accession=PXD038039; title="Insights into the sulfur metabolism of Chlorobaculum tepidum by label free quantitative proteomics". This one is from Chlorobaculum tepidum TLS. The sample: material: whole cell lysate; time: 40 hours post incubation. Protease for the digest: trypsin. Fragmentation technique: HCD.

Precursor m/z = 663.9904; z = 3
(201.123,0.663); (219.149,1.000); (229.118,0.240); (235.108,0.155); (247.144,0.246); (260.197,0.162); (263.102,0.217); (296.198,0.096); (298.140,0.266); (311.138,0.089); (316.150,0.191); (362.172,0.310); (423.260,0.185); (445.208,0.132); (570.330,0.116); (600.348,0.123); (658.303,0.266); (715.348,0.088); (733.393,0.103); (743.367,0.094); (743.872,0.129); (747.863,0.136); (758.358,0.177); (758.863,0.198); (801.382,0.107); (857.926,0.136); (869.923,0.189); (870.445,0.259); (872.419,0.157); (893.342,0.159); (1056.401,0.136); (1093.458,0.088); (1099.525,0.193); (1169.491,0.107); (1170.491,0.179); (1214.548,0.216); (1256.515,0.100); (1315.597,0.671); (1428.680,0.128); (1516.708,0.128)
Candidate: VFDLSITDNDHYFYLK 99%
Mods: none | Calculated monoisotopic mass: 1988.9520 Da | Precursor error: -1.3 ppm | Backbone bonds with an ion: 12 of 15
Peak annotations:
(201.123,0.663) = internal-LS; (219.149,1.000) = a2; (229.118,0.240) = internal-DL; (235.108,0.155) = internal-FD-CO; (247.144,0.246) = b2; (260.197,0.162) = y2; (263.102,0.217) = internal-FD; (296.198,0.096) = ?; (298.140,0.266) = internal-DLS-H2O; (311.138,0.089) = internal-YF; (316.150,0.191) = internal-DLS; (362.172,0.310) = b3; (423.260,0.185) = y3; (445.208,0.132) = ?; (570.330,0.116) = y4; (600.348,0.123) = ?; (658.303,0.266) = y10++; (715.348,0.088) = ?; (733.393,0.103) = y5; (743.367,0.094) = ?; (743.872,0.129) = ?; (747.863,0.136) = ?; (758.358,0.177) = y12++; (758.863,0.198) = y12++ isotope; (801.382,0.107) = ?; (857.926,0.136) = ?; (869.923,0.189) = ?; (870.445,0.259) = y6; (872.419,0.157) = y14++; (893.342,0.159) = ?; (1056.401,0.136) = ?; (1093.458,0.088) = ?; (1099.525,0.193) = y8; (1169.491,0.107) = ?; (1170.491,0.179) = ?; (1214.548,0.216) = y9; (1256.515,0.100) = ?; (1315.597,0.671) = y10; (1428.680,0.128) = y11; (1516.708,0.128) = ?